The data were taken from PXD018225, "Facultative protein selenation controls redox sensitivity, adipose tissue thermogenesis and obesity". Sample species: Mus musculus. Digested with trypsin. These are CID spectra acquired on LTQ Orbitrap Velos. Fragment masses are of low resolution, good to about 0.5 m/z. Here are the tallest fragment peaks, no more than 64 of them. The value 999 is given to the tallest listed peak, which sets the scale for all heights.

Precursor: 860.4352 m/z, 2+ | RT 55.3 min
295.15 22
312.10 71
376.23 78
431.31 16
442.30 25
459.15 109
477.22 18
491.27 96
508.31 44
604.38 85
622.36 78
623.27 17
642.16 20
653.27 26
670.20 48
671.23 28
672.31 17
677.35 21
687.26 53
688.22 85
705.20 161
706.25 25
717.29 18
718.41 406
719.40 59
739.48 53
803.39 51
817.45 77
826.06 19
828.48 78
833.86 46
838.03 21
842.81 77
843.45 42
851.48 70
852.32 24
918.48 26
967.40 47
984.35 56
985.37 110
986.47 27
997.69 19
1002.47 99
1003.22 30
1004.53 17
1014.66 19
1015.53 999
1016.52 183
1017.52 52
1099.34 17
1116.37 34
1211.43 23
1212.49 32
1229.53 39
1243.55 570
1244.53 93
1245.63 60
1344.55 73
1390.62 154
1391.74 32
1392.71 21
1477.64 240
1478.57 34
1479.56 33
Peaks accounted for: y1 +K[TMT6plex] (376.23), y2 +D (491.27), y3 +L (604.38), y4 +N (718.41), y5 +V (817.45), y6 +T (918.48), y7 +P (1015.53), y7++ (508.31), y8 +C[Nethylmaleimide] (1243.55), y8++ (622.36), y9 +F (1390.62), y10 +S (1477.64), y10++ (739.48), y11++ +Q (803.39), b4 (477.22), b5 +C[Nethylmaleimide] (705.20), b8 +PTV (1002.47), b9 +N (1116.37), b10 +L (1229.53), b11 +D (1344.55), b3-H2O (312.10), b4-H2O (459.15), b5-H2O (687.26), b5-NH3 (688.22), b8-H2O (984.35), b8-NH3 (985.37), b10-H2O (1211.43), b10-NH3 (1212.49), a5 (677.35), precursor-H2O++ (851.48), b5 iso1 (706.25), y4 iso1 (719.40), b8-NH3 iso1 (986.47), y7 iso1 (1016.52), y8 iso1 (1244.53), y9 iso1 (1391.74), y10 iso1 (1478.57)
Putative IDs:
- NQSFC[Nethylmaleimide]PTVNLDK[TMT6plex] - very high
Molecular formula: C72[13C]4H119N18[15N]O24S | Calculated monoisotopic mass: 1718.8501 Da | Mass error: +3.4 ppm | Matched intensity: 84% | Cleavages seen: 11 of 11 | Taxon: Mus musculus | Order taken from the database: none